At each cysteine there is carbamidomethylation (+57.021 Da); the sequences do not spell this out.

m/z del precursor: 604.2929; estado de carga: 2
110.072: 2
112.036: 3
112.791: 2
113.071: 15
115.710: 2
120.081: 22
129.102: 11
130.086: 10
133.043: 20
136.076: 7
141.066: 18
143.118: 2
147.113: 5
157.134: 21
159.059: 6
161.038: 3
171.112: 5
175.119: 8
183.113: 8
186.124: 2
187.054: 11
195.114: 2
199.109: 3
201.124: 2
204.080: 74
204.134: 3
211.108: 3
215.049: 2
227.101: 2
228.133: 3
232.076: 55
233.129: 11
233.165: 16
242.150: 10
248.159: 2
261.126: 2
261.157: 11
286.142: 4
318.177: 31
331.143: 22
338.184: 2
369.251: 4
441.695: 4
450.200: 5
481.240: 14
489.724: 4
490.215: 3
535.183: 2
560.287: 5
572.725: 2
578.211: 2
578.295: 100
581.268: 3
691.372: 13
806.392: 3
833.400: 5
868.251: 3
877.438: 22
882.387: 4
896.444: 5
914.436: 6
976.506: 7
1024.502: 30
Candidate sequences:
* CAVADIPYGGGK (confidence 99%)
Theoretical neutral mass: 1206.5703 Da
Mass error: +0.8 ppm
Intensity explained: 61%
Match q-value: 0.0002
Protein match: Glutamate dehydrogenase (gdhA, S6A4N9)
Position in protein: 92-103
Stretches of unproven order: C1-A2
Matched peaks:
129.10 y1-H2O
130.09 y1-NH3
133.04 a1
136.08 Imm-Y
143.12 internal AV-CO
147.11 y1
171.11 internal AV
186.12 y2-H2O
204.08 a2
204.13 y2
232.08 b2
261.16 y3
286.14 internal VAD
318.18 y4
331.14 b3
481.24 y5
578.30 y6
691.37 y7
806.39 y8
877.44 y9
976.51 y10
Further peaks fit a co-eluting peptide: AIGATTLNEYR (2+, m/z 604.82): y1 175.12, b3 242.15, y2 338.18, y4 581.27, y7 896.44, y9 1024.50

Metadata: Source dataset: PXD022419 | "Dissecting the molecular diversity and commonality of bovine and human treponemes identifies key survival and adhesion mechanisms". The sample: organism: Treponema pedis; material: cell pellet. The sample was digested using trypsin. Mass spectrometer used: Q Exactive.